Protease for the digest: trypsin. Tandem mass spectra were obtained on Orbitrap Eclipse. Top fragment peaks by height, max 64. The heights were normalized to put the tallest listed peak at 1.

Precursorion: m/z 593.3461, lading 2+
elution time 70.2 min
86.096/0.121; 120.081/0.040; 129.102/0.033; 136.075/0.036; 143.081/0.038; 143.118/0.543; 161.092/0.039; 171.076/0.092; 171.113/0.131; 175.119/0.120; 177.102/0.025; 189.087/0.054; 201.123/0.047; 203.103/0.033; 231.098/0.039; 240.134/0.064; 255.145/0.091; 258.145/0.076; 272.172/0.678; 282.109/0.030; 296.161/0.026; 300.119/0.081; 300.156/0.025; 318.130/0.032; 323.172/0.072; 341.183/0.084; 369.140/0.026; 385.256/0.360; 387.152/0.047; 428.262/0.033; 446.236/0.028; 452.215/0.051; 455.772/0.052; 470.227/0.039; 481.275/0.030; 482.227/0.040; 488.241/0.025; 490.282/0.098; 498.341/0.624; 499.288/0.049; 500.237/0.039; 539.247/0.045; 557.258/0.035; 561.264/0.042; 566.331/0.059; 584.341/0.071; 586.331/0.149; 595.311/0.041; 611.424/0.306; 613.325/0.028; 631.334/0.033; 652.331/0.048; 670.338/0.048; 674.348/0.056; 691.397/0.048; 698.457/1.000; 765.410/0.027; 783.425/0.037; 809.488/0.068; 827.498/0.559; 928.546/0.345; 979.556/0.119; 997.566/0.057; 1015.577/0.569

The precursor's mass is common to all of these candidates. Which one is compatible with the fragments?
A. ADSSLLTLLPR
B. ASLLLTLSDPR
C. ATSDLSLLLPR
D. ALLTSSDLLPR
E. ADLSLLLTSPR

The answer is ATSDLSLLLPR, option C. The matched b and y ions number 4 for A, 2 for B, 7 for C, 4 for D and 4 for E.

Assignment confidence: almost certain
Peak identities: 86.096 -> imm. L/I, 161.092 -> internal TS-CO, 171.076 -> internal TS-H2O, 175.119 -> y(1), 189.087 -> internal TS, 201.123 -> internal LS, 255.145 -> y(2)-NH3, 272.172 -> y(2), 385.256 -> y(3), 470.227 -> b(5)-H2O, 488.241 -> b(5), 498.341 -> y(4), 557.258 -> b(6)-H2O, 584.341 -> p-H2O^2, 611.424 -> y(5), 670.338 -> b(7)-H2O, 698.457 -> y(6), 783.425 -> b(8)-H2O